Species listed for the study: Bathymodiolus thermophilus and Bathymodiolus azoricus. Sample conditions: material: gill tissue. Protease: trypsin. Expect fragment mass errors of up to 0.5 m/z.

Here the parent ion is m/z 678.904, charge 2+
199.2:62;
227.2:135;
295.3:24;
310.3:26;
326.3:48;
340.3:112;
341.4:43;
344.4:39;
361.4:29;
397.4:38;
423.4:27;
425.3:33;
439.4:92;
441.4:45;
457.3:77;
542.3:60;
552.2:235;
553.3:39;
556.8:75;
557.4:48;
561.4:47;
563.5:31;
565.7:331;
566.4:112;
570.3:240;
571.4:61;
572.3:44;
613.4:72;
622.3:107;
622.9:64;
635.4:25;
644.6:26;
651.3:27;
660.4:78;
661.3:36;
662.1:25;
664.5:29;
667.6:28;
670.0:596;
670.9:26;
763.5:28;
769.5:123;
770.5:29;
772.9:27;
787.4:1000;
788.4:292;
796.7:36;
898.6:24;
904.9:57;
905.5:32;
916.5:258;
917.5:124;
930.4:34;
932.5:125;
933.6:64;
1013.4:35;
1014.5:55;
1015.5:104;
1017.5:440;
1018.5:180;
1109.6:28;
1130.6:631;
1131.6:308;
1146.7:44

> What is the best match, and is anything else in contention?
1. IILTEPESLLTK 99%

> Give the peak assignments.
y5 (561.4), y7 (787.4), y8 (916.5), y9 (1017.5), y10 (1130.6), y10++ (565.7), y11++ (622.3), b2 (227.2), b3 (340.3), b4 (441.4), b5 (570.3), b10 (1109.6), y4-NH3 (457.3), y7-H2O (769.5), b4-H2O (423.4), b5-H2O (552.2), a2 (199.2), a5 (542.3), parent-H2O++ (670.0), b5 13C (571.4), y7 13C (788.4), y8 13C (917.5), y9 13C (1018.5), y10 13C (1131.6)

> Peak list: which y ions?
y5, y7, y8, y9, y10 and y11.